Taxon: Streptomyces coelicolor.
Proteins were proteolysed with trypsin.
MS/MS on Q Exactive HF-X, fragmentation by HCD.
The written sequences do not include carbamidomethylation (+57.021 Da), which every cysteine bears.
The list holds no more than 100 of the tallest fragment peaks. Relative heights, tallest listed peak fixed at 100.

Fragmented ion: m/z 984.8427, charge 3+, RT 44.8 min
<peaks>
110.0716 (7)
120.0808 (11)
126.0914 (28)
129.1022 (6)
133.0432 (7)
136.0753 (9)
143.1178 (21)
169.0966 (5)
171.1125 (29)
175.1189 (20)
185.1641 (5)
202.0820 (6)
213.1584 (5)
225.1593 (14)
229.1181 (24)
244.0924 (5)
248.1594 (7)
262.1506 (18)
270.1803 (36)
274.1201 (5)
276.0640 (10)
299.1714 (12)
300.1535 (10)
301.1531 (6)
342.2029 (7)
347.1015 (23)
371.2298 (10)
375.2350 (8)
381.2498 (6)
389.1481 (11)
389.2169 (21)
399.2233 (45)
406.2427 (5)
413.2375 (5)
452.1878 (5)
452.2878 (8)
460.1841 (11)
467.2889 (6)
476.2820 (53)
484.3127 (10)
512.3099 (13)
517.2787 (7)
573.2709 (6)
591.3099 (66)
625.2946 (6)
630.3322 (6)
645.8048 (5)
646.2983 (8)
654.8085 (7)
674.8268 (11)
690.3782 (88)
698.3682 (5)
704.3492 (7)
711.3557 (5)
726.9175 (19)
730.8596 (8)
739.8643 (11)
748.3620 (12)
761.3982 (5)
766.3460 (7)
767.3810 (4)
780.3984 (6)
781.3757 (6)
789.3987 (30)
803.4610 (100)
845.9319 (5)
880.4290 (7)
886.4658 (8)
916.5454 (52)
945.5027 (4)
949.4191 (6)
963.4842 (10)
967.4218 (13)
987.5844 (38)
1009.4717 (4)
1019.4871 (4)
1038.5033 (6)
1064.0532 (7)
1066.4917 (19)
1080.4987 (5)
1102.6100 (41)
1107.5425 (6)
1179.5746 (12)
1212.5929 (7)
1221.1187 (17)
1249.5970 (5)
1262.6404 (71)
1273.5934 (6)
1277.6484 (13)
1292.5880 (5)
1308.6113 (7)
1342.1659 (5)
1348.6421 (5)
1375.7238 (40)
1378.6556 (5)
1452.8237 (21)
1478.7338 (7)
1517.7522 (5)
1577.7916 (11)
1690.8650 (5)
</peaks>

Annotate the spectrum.
y1 +R at 175.1189, y2 +S at 262.1506, y3 +I at 375.2350, y4 +T at 476.2820, y5 +D at 591.3099, y6 +V at 690.3782, y7 +L at 803.4610, y8 +L at 916.5454, y9 +A at 987.5844, y10 +D at 1102.6100, y11 +C at 1262.6404, y12 +L at 1375.7238, y19++ at 1064.0532, y25++ at 1342.1659, b2 +GL at 171.1125, b3 +V at 270.1803, b4 +E at 399.2233, b5 +I at 512.3099, b7 +GE at 698.3682, b10 +GAH at 963.4842, b12 +GS at 1107.5425, b13 +K[Acetyl] at 1277.6484, b15 +SN at 1478.7338, b15++ at 739.8643, b16 +V at 1577.7916, b16++ at 789.3987, b17 +L at 1690.8650, y23-NH3++ at 1212.5929, b15-H2O++ at 730.8596, b16-H2O++ at 780.3984, a2 at 143.1178, a4 at 371.2298, a5 at 484.3127, internal-LV-CO at 185.1641, internal-SN at 202.0820, internal-LV at 213.1584, internal-VE at 229.1181, internal-GEG at 244.0924, internal-LC at 274.1201, internal-CD at 276.0640, internal-EIG at 300.1535, internal-SNV at 301.1531, internal-LVE at 342.2029, internal-CDA at 347.1015, internal-LCD at 389.1481, internal-DALL at 413.2375, internal-LCDA at 460.1841, immonium H at 110.0716, immonium K(ac)-NH3 at 126.0914, immonium C(cam) at 133.0432

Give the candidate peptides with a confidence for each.
GLVEIGEGAHGSK[Acetyl]SNVLCDALLVDTISR
Probability: 99%
Could also be: none in contention